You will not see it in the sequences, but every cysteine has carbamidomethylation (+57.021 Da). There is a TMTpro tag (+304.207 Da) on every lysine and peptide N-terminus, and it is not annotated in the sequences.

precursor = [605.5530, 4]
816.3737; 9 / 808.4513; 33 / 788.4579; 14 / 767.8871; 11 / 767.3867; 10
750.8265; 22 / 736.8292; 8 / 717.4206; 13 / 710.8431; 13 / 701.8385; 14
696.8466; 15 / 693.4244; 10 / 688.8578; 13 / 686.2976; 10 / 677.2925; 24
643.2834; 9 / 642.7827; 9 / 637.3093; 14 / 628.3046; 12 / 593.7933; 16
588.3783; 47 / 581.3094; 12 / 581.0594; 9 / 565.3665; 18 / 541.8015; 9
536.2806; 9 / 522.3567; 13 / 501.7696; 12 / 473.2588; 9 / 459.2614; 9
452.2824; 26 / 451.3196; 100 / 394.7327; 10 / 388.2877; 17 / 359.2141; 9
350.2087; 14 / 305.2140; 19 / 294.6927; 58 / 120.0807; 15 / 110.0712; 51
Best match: FLQDHGS(+79.97)DSFLAEHK, 0.98
Calculated monoisotopic mass: 2418.1866 Da | Precursor mass error: -1.5 ppm | Intensity explained: 87%
Identified fragments:
816.3737; 9 "b11++" / 808.4513; 33 "b4" / 788.4579; 14 "y4" / 767.8871; 11 "b11-H3PO4++ M+1" / 767.3867; 10 "b11-H3PO4++"
750.8265; 22 "b10-H2O++" / 736.8292; 8 "none" / 717.4206; 13 "y3" / 710.8431; 13 "b10-H3PO4++" / 701.8385; 14 "none"
696.8466; 15 "none" / 693.4244; 10 "b3" / 688.8578; 13 "y10-H3PO4++" / 686.2976; 10 "b9++" / 677.2925; 24 "b9-H2O++"
643.2834; 9 "b8++ M+1" / 642.7827; 9 "b8++" / 637.3093; 14 "b9-H3PO4++" / 628.3046; 12 "none" / 593.7933; 16 "b8-H3PO4++"
588.3783; 47 "y2" / 581.3094; 12 "p-H3PO4++++ M+1" / 581.0594; 9 "p-H3PO4++++" / 565.3665; 18 "b2" / 541.8015; 9 "none"
536.2806; 9 "b7-H3PO4++" / 522.3567; 13 "none" / 501.7696; 12 "b6++" / 473.2588; 9 "b5++" / 459.2614; 9 "none"
452.2824; 26 "b1" / 451.3196; 100 "y1" / 394.7327; 10 "y4++" / 388.2877; 17 "none" / 359.2141; 9 "y3++"
350.2087; 14 "y6+++" / 305.2140; 19 "intact tag" / 294.6927; 58 "y2++" / 120.0807; 15 "imm(F)" / 110.0712; 51 "imm(H)"

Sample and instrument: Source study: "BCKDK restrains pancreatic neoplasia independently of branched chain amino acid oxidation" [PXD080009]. The sample analysed here came from Mus musculus. Sample conditions: material: pancreas tissue; extract: phosphopeptide enrichment (Fe-NTA). The digesting enzyme was trypsin. Tandem mass spectra were obtained on Orbitrap Fusion Lumos by means of HCD fragmentation.